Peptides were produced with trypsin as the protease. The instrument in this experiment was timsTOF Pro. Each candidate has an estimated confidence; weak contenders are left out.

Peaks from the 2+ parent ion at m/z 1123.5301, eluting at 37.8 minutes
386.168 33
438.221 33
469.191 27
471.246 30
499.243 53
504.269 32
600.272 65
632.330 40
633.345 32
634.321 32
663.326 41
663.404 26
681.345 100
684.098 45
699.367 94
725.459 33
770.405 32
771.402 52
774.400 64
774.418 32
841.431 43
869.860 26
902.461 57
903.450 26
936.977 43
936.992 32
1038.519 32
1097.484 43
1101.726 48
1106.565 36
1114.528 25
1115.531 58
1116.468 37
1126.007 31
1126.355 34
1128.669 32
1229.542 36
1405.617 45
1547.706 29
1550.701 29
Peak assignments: y(4) at 504.269; y(5) +Q at 632.330; y(7) +AA at 774.418; y(9) +GA at 902.461; y(13) at 1405.617; y(15) +AA at 1547.706; b(6) at 499.243; b(8) +TV at 699.367; b(9) +A at 770.405; b(10) +A at 841.431; b(12) +C[Carbamidomethyl]D at 1116.468; b(8)-H2O at 681.345; precursor-H2O 2+ at 1114.528
Putative peptide: LAGEGATVAAC[Carbamidomethyl]DLDGAAAQETVR [fairly high]
Chemical formula: C91H152N28O36S | Mass error: -8.4 ppm | Backbone bonds with an ion: 9 of 22 | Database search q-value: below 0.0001 | Neutral mass: 2245.046 Da | Residues the ladder does not order: L1-A6, T7-V8, C11-D12, L13-D14, G15-A16, E20-R23